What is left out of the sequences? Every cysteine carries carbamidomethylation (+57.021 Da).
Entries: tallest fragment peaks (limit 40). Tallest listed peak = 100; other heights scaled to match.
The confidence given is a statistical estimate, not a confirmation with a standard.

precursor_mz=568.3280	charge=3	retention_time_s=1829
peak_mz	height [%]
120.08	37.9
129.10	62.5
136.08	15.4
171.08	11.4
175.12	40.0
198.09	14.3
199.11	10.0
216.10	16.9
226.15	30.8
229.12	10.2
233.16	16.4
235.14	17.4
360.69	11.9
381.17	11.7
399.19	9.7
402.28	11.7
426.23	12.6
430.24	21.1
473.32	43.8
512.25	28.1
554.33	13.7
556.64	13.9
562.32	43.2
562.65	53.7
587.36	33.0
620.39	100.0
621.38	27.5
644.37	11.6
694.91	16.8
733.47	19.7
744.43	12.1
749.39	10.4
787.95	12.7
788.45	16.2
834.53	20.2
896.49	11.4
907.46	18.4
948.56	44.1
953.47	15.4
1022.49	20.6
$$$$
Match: QSVTNPKNTLFAVKR [secure, 99%]
PTMs: none
Precursor neutral mass: 1701.962 Da
Residues the ladder does not order: P6-K7, V13-K14
Ion assignments: 120.08 (immonium F) | 175.12 (y1) | 198.09 (b2-18) | 216.10 (b2) | 226.15 (int(PK)) | 399.19 (b4-17) | 402.28 (y3) | 426.23 (b8-18^2) | 473.32 (y4) | 512.25 (b5-18) | 554.33 (int(PKNTL)) | 562.32 (precursor-18^3) | 562.65 (precursor-17^3) | 587.36 (y10^2) | 620.39 (y5) | 644.37 (y11^2) | 694.91 (y12^2) | 733.47 (y6) | 744.43 (y13^2) | 787.95 (y14^2) | 788.45 (y14^2 M+1) | 834.53 (y7) | 948.56 (y8) | 953.47 (b9-17)

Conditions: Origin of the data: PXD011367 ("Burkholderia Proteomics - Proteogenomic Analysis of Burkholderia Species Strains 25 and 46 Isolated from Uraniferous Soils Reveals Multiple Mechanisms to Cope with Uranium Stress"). Sample organism: Burkholderia sp. H5.7(2011). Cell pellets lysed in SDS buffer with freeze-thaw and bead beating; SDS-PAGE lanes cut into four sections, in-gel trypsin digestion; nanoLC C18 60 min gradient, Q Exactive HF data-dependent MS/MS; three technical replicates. Sample conditions: strain: SRS-46; genome: SAMN08567954; material: cells; treatment: uranyl nitrate; dose: 1000 µM uranium; time: 1 day; medium: 4 M medium with 0.04% yeast extract. Digestion was done with trypsin.